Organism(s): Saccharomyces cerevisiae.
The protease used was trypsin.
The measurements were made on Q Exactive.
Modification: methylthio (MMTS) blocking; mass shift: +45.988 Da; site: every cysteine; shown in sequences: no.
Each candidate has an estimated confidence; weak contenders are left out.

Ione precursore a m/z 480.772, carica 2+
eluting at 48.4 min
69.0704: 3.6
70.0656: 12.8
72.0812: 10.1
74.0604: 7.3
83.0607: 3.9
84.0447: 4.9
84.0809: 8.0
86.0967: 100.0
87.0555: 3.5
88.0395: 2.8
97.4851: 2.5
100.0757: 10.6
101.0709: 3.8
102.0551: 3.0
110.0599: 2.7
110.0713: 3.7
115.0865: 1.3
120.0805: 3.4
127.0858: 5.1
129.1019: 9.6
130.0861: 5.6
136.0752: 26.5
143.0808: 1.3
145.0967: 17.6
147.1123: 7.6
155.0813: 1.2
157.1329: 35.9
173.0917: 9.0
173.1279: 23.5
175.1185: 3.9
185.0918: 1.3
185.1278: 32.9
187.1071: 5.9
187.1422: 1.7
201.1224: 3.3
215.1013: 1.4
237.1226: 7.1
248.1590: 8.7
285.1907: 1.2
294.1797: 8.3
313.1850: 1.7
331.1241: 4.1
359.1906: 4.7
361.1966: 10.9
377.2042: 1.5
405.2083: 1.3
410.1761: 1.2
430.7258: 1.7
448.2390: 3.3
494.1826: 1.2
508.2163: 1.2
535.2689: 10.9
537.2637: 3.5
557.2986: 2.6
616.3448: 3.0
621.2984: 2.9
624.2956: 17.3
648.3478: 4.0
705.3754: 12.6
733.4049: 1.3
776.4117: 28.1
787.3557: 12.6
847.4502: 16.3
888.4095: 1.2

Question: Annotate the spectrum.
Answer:
- 147.1123: y1 +K
- 248.1590: y2 +T
- 377.2042: y3 +E
- 448.2390: y4 +A
- 535.2689: y5 +S
- 648.3478: y6 +L
- 705.3754: y7 +G
- 776.4117: y8 +A
- 847.4502: y9 +A
- 185.1278: b2 +IA
- 313.1850: b4 +AG
- 129.1019: y1-H2O
- 130.0861: y1-NH3
- 359.1906: y3-H2O
- 157.1329: a2
- 285.1907: a4
- 115.0865: int(AA-CO)
- 143.0808: int(AA)
- 173.1279: int(LS-CO)
- 201.1224: int(LS)
- 74.0604: Imm-T
- 84.0447: Imm-E-H2O
- 84.0809: Imm-K-NH3
- 86.0967: Imm-L/I
- 102.0551: Imm-E

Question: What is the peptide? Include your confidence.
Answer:
1. IAAGLSAETK: near certain, 99%